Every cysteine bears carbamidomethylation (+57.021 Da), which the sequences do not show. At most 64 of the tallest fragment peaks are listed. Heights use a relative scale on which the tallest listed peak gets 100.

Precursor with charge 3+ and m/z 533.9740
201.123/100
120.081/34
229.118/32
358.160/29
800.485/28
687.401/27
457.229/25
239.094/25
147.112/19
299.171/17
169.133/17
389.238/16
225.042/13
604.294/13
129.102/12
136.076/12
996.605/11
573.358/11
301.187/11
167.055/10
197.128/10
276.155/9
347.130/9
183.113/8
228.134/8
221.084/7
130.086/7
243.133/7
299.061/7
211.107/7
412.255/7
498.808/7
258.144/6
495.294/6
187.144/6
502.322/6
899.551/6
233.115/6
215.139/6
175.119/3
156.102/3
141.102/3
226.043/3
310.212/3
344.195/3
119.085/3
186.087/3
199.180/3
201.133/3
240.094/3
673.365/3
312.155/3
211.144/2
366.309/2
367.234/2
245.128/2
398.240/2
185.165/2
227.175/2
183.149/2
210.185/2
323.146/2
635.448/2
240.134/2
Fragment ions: 147.11 -> y(1), 276.16 -> y(2), 389.24 -> y(3), 502.32 -> y(4), 573.36 -> y(5), 687.40 -> y(6), 800.49 -> y(7), 899.55 -> y(8), 996.61 -> y(9), 498.81 -> y(9)^2, 229.12 -> b(2), 358.16 -> b(3), 457.23 -> b(4), 604.29 -> b(5), 129.10 -> y(1)-H2O, 130.09 -> y(1)-NH3, 258.14 -> y(2)-H2O, 211.11 -> b(2)-H2O, 201.12 -> a(2), 169.13 -> internal PV-CO, 186.09 -> internal NA, 197.13 -> internal PV, 199.18 -> internal IL-CO, 215.14 -> internal IE-CO, 227.18 -> internal IL, 228.13 -> internal LN, 243.13 -> internal IE, 245.13 -> internal FP, 299.17 -> internal LNA, 310.21 -> internal PVL, 344.20 -> internal VFP, 398.24 -> internal VLNA, 412.26 -> internal LNAI, 495.29 -> internal PVLNA, 120.08 -> F immonium
Peptide candidates: {"DIEVFPVLNAILEK": 0.99}
PTMs: none; Chemical formula: C75H122N16O22; Monoisotopic mass: 1598.8920 Da; Precursor error: +5.1 ppm; Share of listed intensity explained: 76%; Protein: UPF0371 protein Cst_c20430 (Cst_c20430, L7VRK4); Position in protein: 255-268; Protein's organism: Thermoclostridium stercorarium; Residues the ladder does not order: D1-I2

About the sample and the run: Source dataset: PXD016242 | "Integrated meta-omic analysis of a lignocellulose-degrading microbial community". Experimental condition: organism: SEM1b microbial consortium (Ruminiclostridium thermocellum, Coprothermobacter proteolyticus, Methanothermobacter thermautotrophicus and others); material: cells from culture; medium: spruce cellulose medium; time: 18 h. Proteolysis: trypsin. The fragmentation method was HCD, and the measurements were made on Q Exactive.